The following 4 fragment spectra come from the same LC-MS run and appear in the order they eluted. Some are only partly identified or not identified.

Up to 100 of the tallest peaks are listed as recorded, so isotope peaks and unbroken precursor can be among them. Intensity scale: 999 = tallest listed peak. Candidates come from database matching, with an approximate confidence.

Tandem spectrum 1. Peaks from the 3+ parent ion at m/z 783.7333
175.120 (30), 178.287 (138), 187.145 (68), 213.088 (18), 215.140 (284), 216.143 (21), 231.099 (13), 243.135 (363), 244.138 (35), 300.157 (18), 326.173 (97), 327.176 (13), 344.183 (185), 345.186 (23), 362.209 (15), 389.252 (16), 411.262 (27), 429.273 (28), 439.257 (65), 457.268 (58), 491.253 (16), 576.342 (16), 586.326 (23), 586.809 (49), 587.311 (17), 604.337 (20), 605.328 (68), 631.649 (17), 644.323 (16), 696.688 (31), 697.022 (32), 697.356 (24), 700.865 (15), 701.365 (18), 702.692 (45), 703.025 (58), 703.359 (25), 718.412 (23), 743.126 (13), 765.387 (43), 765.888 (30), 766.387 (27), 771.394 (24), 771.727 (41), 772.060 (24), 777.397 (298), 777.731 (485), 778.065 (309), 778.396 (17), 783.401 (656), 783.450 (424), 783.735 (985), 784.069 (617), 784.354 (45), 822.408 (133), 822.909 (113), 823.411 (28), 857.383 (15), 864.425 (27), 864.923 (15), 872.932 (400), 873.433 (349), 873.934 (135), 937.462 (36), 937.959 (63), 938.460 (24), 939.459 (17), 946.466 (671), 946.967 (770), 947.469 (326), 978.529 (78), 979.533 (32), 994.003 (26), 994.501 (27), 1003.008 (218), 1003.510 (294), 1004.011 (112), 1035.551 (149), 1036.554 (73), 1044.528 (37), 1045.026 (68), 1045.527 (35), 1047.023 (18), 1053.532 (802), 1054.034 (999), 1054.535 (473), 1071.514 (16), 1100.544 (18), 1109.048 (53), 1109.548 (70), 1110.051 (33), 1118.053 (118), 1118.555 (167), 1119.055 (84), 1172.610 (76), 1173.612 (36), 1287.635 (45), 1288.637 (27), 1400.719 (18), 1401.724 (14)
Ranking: unidentified

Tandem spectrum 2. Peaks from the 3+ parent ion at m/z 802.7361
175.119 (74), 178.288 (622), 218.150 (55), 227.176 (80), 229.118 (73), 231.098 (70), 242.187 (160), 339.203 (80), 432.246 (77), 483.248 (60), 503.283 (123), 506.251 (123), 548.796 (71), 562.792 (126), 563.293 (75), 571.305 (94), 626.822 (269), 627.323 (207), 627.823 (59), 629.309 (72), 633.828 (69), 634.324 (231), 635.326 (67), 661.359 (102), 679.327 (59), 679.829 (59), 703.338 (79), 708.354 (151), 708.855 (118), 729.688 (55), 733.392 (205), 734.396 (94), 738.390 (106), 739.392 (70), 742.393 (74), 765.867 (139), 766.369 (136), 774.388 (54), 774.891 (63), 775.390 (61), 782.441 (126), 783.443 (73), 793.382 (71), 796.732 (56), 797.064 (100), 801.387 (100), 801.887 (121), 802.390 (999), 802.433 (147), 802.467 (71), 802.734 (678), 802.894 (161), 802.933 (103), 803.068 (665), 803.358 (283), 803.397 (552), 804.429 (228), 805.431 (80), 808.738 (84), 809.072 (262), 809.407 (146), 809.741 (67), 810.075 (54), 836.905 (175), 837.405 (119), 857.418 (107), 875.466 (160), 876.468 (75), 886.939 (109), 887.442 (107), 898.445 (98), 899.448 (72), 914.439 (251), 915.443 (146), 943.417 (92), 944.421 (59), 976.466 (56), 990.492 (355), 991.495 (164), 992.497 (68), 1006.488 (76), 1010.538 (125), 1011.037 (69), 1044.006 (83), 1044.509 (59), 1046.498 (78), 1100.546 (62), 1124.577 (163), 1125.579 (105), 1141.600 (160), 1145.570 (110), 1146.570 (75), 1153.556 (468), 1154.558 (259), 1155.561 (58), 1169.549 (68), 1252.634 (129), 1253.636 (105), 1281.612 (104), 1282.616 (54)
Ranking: unknown
Some peaks fit a peptide that may have been co-isolated: RPDLM(ox)IDGPLQYDAAVMADVAK (3+, m/z 802.40): y2 218.150, y4 432.246, y5 503.283, b5 629.309, y6 634.324, y7 733.392, b6 742.393, y8 804.429, b7 857.418, y9 875.466, b8 914.439, y10 990.492, b10 1124.577, y11 1153.556, b11 1252.634, y12 1281.612

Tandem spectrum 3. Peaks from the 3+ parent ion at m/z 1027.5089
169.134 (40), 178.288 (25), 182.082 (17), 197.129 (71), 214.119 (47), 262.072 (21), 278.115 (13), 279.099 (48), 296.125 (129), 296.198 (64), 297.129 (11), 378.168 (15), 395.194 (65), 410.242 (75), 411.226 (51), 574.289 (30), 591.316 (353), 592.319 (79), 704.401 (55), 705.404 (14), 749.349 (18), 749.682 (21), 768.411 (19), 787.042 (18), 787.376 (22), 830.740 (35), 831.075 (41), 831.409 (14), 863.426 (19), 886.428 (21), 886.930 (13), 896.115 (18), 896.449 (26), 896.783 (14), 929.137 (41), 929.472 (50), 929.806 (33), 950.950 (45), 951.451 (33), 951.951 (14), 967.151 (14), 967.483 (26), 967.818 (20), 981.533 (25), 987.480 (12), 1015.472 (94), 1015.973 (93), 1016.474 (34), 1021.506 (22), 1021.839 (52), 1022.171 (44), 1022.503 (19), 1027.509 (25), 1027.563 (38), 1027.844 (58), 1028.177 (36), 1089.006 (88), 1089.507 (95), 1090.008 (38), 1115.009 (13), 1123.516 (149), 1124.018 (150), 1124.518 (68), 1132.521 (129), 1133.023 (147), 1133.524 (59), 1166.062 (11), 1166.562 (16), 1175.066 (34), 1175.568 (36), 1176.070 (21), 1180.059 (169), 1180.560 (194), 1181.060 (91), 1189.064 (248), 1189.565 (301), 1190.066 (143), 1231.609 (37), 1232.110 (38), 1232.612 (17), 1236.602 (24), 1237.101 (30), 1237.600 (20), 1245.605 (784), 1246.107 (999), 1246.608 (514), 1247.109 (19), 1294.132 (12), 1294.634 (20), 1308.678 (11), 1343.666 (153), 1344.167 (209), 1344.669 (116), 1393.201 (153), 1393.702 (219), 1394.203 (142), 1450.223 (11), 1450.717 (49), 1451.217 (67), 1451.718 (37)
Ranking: unassigned

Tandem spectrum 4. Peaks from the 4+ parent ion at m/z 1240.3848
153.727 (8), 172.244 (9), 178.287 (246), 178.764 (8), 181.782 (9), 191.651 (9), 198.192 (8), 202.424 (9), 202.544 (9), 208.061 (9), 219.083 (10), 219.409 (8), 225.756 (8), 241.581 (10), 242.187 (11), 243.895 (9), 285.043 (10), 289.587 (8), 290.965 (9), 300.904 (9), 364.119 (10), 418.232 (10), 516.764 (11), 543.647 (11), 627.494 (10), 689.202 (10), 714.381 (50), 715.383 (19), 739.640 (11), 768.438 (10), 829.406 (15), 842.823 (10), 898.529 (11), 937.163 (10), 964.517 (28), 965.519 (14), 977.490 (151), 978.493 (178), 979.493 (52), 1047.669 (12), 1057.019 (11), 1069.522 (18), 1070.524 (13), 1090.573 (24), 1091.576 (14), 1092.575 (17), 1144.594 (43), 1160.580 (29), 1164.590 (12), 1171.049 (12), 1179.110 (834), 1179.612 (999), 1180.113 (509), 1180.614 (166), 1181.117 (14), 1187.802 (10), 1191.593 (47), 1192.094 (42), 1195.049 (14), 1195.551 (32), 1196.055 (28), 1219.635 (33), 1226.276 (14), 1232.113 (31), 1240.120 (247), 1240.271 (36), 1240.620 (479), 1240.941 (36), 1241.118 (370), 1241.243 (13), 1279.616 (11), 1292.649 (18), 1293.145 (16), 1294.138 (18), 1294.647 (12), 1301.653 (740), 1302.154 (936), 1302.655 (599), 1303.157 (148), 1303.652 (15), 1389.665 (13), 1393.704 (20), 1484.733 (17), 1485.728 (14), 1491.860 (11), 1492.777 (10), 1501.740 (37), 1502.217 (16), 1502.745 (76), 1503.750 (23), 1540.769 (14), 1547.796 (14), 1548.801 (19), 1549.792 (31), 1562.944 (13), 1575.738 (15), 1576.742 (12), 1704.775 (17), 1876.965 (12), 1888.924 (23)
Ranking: unassigned

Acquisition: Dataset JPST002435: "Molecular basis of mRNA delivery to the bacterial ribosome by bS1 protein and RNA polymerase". The sample derives from Escherichia coli. Experimental condition: fraction: peptide SEC fraction 7. Enzyme used for proteolysis: trypsin. Setup: Orbitrap Fusion Lumos, HCD.